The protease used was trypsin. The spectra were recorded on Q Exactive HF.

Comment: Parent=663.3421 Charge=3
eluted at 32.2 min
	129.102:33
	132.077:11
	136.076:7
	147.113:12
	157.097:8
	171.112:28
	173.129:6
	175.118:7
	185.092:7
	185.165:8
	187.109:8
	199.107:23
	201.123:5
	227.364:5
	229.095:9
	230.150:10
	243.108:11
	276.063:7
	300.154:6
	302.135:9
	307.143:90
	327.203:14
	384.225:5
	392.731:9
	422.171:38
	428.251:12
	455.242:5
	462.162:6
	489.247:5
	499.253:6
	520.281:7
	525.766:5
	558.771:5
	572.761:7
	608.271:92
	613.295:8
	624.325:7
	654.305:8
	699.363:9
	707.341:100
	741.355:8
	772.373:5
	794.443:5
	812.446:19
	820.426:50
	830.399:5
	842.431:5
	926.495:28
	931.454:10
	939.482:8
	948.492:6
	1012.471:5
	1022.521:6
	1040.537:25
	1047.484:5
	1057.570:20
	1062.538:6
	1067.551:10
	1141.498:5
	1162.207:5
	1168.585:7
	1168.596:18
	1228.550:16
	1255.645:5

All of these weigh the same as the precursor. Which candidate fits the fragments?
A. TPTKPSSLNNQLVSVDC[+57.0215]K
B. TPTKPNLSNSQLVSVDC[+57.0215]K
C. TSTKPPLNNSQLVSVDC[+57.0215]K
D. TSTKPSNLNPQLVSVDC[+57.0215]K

A

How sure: firm
Peak identities: 129.102 [y1-H2O]; 147.113 [y1]; 157.097 [int PS-CO]; 171.112 [a2]; 173.129 [int SL-CO]; 185.092 [int PS]; 187.109 [int VS]; 199.107 [b2]; 201.123 [int SL]; 229.095 [int NN]; 230.150 [int TK]; 243.108 [int NQ]; 276.063 [int DC[+57.0215]]; 300.154 [b3]; 302.135 [int SVD]; 307.143 [y2]; 327.203 [int PTK]; 422.171 [y3]; 428.251 [b4]; 455.242 [b9-NH3++]; 462.162 [int SVDC[+57.0215]]; 499.253 [int PSSLN]; 608.271 [y5]; 613.295 [int PSSLNN]; 699.363 [b7]; 707.341 [y6]; 772.373 [y14-NH3++]; 794.443 [b8-H2O]; 812.446 [b8]; 820.426 [y7]; 926.495 [b9]; 931.454 [y8-NH3]; 1022.521 [b10-H2O]; 1040.537 [b10]; 1168.596 [b11]